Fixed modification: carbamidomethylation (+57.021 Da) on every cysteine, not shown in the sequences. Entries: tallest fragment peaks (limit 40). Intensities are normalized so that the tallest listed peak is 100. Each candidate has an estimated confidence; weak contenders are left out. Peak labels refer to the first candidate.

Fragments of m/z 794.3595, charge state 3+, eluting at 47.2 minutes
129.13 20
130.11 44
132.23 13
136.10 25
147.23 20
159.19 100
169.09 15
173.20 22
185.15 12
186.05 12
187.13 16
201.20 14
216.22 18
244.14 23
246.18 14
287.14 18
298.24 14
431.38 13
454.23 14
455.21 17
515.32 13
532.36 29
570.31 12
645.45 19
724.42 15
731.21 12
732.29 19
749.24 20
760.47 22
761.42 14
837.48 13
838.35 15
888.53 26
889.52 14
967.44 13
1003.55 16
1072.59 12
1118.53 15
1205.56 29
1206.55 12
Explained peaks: 129.13 (y1-H2O); 130.11 (y1-NH3); 136.10 (immonium Y); 147.23 (y1); 159.19 (immonium W); 169.09 (b2-NH3); 186.05 (b2); 216.22 (y4^2); 246.18 (y2); 431.38 (y4); 454.23 (b5-H2O); 455.21 (b5-NH3); 515.32 (y5-NH3); 532.36 (y5); 645.45 (y6); 732.29 (b8-NH3); 749.24 (b8); 760.47 (y7); 761.42 (y7 M+1); 888.53 (y9); 889.52 (y9 M+1); 1003.55 (y10); 1118.53 (y11); 1205.56 (y12); 1206.55 (y12 M+1)
What it could be:
1. QGNGDYGGIAGWSDDGADITNAVK, confident, 99%
Molecular formula: C100H149N29O39; Matched intensity: 72%; Precursor neutral mass: 2380.057 Da

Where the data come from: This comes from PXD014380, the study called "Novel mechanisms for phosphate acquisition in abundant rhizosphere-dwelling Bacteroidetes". Material from Flavobacterium sp. 316 was analysed. Experimental condition: strain: DSM2064 (UW101); treatment: phosphate replete; dose: 1.4 mM KH2PO4; medium: Minimal A medium with glucose. Enzyme used for proteolysis: trypsin. The mass spectrometer used for acquisition was Orbitrap Fusion ETD. Expect fragment mass errors of up to 0.5 m/z.